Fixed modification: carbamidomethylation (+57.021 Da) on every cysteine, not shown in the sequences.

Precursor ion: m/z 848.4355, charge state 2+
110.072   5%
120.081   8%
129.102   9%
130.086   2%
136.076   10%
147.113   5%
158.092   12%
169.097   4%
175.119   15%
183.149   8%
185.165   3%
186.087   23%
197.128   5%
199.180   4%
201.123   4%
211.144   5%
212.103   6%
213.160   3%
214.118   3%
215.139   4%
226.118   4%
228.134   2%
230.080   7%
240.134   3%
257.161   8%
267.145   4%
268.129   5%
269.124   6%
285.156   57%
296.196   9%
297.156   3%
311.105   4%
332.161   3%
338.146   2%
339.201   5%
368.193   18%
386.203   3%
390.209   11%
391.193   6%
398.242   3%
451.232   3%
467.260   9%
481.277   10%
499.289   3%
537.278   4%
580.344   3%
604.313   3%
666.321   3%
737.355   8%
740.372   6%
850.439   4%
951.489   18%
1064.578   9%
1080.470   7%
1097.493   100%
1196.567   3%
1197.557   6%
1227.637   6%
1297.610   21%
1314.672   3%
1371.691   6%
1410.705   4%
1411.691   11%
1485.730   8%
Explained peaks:
175.119 y1 +R
537.278 y4 +AYQ
666.321 y5 +E
737.355 y6 +A
850.439 y7 +I
951.489 y8 +T
1064.578 y9 +I
1227.637 y10 +Y
1314.672 y11 +S
1371.691 y12 +G
1485.730 y13 +N
211.144 b2 +LP
158.092 y1-NH3
451.232 b5-H2O
183.149 a2
269.124 int(PNG)
136.076 Y immonium
Proposed peptide: LPNGSYITIAEAYQR
ID confidence: high, 99%
Alternative assignments: nothing close
Modified residues: none
Formula: C76H118N20O24
Precursor mass error: -3.7 ppm
Explained intensity: 23%
Cleavages seen: 11 of 14
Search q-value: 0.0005

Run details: Species in the dataset: Spodoptera frugiperda and Trichoplusia ni. Sample conditions: strain: Sf21; material: cells; extract: tryptic peptides, high pH reversed-phase prefractionated; method: MaxQuant Andromeda peak list, HCD FTMS. Enzyme used for proteolysis: trypsin. Where isotope peaks gave a fragment's charge, it was converted to its singly charged m/z.